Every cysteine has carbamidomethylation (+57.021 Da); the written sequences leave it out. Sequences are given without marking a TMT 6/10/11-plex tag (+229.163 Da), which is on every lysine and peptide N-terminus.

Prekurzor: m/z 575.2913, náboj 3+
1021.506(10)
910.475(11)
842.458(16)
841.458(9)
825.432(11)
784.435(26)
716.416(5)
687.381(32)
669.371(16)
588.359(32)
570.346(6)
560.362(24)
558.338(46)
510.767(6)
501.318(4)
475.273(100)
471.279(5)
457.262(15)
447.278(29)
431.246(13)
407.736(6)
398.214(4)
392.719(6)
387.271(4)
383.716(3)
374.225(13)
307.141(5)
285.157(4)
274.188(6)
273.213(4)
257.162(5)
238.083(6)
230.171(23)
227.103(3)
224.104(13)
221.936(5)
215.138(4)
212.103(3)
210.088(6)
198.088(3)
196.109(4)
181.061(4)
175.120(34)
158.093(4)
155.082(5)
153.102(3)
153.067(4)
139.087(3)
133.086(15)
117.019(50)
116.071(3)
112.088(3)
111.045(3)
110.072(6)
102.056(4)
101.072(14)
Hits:
* SGTIQS[+79.9663]GPEGNLVR [high]
PTMs: phosphorylation on S6
Calculated monoisotopic mass: 1722.8505 Da
Matched intensity: 72%
Bonds covered: 12 of 13
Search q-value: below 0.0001
Species: Mus musculus
Residues whose order the peaks leave open: S1-G2
Annotation: {"b3": 475.273, "y5": 558.338, "y1": 175.120, "y6": 687.381, "b4": 588.359, "a3": 447.278, "y7": 784.435, "a4": 560.362, "cleaved tag": 230.171, "y6-H2O": 669.371, "b7-H3PO4": 842.458, "b3-H2O": 457.262, "imm Q": 101.072, "b2": 374.225, "y9-H3PO4": 910.475, "y8": 841.458, "y2": 274.188, "b4-H2O": 570.346, "y7(2+)": 392.719, "internal-GP": 155.082, "b5": 716.416, "y2-NH3": 257.162, "y3": 387.271, "y4": 501.318, "internal-GNL": 285.157, "imm E": 102.056, "internal-TI": 215.138, "y1-NH3": 158.093, "y7-H2O(2+)": 383.716, "imm R-NH3": 112.088, "internal-PE": 227.103}

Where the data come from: The sample analysed here came from Mus musculus. Sample details: method: TMT labelled, phosphopeptide enrichment, LC-MS/MS. Digestion: trypsin. The technique used to fragment the peptides was HCD.